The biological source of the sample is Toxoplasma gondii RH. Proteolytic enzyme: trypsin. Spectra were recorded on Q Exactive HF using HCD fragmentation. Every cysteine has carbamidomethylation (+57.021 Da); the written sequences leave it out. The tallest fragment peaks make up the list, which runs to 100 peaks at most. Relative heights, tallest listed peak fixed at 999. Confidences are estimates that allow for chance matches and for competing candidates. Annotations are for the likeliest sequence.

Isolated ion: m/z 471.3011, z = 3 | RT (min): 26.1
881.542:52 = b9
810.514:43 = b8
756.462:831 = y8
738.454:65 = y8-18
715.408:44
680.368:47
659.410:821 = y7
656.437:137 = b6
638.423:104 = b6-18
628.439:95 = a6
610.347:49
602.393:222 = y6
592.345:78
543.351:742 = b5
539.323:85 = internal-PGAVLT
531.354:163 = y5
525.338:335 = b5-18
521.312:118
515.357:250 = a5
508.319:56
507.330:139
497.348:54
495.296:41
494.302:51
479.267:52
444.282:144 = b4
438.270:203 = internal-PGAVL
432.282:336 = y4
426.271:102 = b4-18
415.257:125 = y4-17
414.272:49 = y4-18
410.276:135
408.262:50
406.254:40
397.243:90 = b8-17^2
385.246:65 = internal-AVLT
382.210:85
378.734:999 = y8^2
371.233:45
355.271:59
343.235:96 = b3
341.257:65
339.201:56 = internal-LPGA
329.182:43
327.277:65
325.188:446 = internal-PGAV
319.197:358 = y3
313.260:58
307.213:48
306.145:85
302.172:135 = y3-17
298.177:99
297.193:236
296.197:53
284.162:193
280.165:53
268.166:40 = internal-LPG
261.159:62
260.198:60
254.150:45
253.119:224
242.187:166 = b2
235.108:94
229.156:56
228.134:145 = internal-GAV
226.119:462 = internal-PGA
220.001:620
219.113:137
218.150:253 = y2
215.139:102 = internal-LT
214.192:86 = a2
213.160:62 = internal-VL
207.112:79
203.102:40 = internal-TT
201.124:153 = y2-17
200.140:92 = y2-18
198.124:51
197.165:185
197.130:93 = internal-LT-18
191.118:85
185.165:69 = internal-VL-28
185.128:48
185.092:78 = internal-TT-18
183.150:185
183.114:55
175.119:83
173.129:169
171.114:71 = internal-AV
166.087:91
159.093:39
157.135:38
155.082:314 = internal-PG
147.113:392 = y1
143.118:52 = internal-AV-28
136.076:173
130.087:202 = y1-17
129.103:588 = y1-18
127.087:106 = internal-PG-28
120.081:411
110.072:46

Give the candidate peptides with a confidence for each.
KLTTVLPGAVLTAK, 0.99

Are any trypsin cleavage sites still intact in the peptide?
Yes, 1; the enzyme did not cut after K1.

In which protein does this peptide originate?
SRS34A (BN1205_018330, A0A0F7V1Z5), residues 82 to 95.

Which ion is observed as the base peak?
m/z 378.734: y8^2, the last 8 residues (PGAVLTAK), charge 2+.